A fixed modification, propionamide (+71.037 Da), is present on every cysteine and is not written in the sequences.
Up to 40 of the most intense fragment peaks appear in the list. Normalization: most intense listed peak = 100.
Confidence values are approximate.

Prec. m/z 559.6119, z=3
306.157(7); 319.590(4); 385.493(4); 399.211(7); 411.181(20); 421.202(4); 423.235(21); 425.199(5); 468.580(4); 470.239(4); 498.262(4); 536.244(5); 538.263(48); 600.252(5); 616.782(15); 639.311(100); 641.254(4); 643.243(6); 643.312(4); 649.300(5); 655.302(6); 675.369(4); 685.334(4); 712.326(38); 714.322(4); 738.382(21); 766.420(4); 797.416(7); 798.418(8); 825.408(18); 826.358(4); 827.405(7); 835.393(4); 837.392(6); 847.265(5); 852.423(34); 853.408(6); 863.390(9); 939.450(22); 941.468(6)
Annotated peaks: y5 (639.311), y4 (538.263), b6 (712.326), y7 (852.423), b8 (939.450), y6 (738.382), y3 (423.235), b3 (411.181), b7 (825.408), a7 (797.416), b5 (655.302), int(CHL) (425.199), y7-NH3 (835.393)
Candidate: VCHLMGINVTDFTR
Confidence in the match: 99%
Calculated monoisotopic mass: 1675.8174 Da; Precursor mass error: -2.1 ppm; Backbone bonds with an ion: 8 of 13; Observed mass: 1675.814 Da; Residues whose order the peaks leave open: V1-H3, L4-M5, F12-R14

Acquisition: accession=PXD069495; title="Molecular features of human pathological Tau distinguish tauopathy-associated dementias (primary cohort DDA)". Derived from Homo sapiens. Sample conditions: material: cerebral cortex; clinical group: Alzheimer disease; extract: sarkosyl-insoluble fraction. Proteolysis was carried out with trypsin. Spectra were acquired on timsTOF Pro.